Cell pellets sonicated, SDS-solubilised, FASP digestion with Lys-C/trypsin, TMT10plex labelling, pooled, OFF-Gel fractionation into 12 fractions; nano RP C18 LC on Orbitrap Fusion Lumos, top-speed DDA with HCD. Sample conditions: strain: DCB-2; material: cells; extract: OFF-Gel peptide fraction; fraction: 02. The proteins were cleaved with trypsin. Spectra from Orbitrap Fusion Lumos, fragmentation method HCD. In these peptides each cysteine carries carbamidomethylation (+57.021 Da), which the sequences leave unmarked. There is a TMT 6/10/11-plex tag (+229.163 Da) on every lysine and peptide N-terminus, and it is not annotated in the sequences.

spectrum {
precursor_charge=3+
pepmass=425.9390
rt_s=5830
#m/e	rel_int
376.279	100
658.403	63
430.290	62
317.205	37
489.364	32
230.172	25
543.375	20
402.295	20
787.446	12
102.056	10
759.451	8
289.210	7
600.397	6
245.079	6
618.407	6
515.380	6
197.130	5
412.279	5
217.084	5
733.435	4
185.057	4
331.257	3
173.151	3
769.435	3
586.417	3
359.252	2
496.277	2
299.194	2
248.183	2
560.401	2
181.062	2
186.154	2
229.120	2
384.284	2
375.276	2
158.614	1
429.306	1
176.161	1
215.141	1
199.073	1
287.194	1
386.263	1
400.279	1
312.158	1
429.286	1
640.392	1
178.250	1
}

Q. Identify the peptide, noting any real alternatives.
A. SLLDELK
Posterior probability: 99%

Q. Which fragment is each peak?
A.
- immonium E, 102.056
- internal DE-CO, 217.084
- internal LD, 229.120
- tag ion, 230.172
- internal DE, 245.079
- a1, 289.210
- b1, 317.205
- y1-NH3, 359.252
- y1, 376.279
- a2, 402.295
- b2-H2O, 412.279
- b2, 430.290
- y2, 489.364
- a3, 515.380
- b3, 543.375
- y3-H2O, 600.397
- y3, 618.407
- b4-H2O, 640.392
- b4, 658.403
- y4, 733.435
- a5, 759.451
- b5-H2O, 769.435
- b5, 787.446

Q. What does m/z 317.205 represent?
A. Ion b1 is the peak at m/z 317.205: the first residue (S), charge 1+.

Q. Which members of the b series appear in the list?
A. b1, b2, b3, b4 and b5.

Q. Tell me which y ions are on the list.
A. y1, y2, y3 and y4.

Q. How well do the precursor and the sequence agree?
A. Calculation gives m/z 425.9357, hence an error of +7.8 ppm.